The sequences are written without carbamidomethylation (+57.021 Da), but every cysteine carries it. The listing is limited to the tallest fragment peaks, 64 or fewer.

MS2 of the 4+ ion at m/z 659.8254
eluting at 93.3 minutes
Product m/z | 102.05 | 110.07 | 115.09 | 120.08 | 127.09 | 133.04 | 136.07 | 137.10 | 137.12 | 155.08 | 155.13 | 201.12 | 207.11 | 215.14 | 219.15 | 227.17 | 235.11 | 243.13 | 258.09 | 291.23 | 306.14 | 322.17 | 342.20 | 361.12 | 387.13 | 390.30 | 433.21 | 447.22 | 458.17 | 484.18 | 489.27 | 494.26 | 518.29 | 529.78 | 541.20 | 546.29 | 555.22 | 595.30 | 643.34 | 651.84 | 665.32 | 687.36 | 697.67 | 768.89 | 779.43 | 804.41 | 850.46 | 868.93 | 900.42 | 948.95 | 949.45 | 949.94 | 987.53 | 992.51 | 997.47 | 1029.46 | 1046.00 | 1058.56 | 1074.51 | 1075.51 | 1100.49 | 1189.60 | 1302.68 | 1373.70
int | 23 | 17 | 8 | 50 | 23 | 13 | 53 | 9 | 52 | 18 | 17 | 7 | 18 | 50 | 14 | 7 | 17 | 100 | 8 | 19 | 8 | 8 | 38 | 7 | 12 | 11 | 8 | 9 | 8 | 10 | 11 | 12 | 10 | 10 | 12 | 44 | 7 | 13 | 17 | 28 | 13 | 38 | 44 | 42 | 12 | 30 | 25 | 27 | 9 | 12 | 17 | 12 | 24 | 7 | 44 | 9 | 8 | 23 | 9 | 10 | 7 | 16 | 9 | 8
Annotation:
ion	m/z
y8^2+	494.26
y10 +MA	1189.60
y10^2+	595.30
y11 +L	1302.68
y11^2+	651.84
y12 +A	1373.70
y12^2+	687.36
y13^2+ +Y	768.89
y14^2+ +A	804.41
y15^2+ +E	868.93
y16^2+ +C	948.95
y17^2+ +P	997.47
y17^3+	665.32
y18^2+ +P	1046.00
y18^3+	697.67
y19^2+ +G	1074.51
b2 +IE	243.13
b3 +V	342.20
b4 +F	489.27
b5 +G	546.29
b6 +P	643.34
b8 +PC	900.42
b9 +E	1029.46
b10 +A	1100.49
a2	215.14
E immonium	102.05
H immonium	110.07
F immonium	120.08
C(cam) immonium	133.04
Y immonium	136.07
y16^2+ isotope	949.45
Possible identities:
1. IEVFGPPCEAYALMAHAM[+15.9949]EEVKK (confidence 65%)
2. IEVFGPPCEAYALM[+15.9949]AHAMEEVKK (confidence 20%)
From protein: KH domain-containing, RNA-binding, signal transduction-associated protein 1 (KHDRBS1, Q07666) | Residues: 231-253 | Measured neutral mass: 2635.272 Da

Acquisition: This one is from Homo sapiens. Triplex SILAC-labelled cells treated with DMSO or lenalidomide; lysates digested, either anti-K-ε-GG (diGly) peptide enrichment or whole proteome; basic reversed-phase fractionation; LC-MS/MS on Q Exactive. The sample: extract: whole proteome; method: triplex SILAC (light/medium/heavy), basic reversed-phase fractionation, Q Exactive; silac mix: light lenalidomide 1 uM, medium lenalidomide 10 uM, heavy DMSO; fraction: 23. Acquired with HCD fragmentation.